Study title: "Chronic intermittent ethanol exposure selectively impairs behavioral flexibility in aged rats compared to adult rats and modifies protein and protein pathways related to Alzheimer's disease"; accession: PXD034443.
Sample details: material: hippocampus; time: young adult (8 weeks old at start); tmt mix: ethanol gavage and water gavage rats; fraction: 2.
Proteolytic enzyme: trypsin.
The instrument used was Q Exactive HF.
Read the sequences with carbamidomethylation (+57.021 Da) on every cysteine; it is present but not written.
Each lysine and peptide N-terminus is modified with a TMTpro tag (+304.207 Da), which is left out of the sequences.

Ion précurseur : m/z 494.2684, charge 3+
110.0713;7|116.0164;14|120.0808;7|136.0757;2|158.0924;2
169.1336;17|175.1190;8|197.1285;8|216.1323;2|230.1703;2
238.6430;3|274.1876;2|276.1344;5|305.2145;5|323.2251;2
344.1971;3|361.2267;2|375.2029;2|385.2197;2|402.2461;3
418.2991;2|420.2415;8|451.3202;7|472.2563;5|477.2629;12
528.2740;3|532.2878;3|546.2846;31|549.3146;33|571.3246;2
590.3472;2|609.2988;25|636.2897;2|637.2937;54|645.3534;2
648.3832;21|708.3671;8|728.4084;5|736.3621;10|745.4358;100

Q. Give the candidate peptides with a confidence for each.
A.
1. DGCVPVFQVR	99%

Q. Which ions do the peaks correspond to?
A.
ion	m/z
y1	175.1190
y2	274.1876
y3	402.2461
y4	549.3146
y5	648.3832
y6	745.4358
b1	420.2415
b2	477.2629
b3	637.2937
b4	736.3621
y1-NH3	158.0924
y3-NH3	385.2197
y4-NH3	532.2878
y6-NH3	728.4084
a3	609.2988
a4	708.3671
VP-CO internal	169.1336
VP internal	197.1285
FQ internal	276.1344
PVF internal	344.1971
VFQ internal	375.2029
PVFQ internal	472.2563
PVFQV internal	571.3246
Imm-F	120.0808
intact tag	305.2145

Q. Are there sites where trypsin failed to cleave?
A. No missed sites.

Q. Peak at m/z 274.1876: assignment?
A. The peak at m/z 274.1876 belongs to y2, i.e. the last 2 residues (VR), charge 1+.

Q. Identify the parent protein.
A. XK-related protein 4 (Xkr4, Q5GH59), residues 564 to 573; it is shared, with other genes numbering 1.

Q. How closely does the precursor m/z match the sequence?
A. Calculation gives m/z 494.2682, hence an error of +0.3 ppm.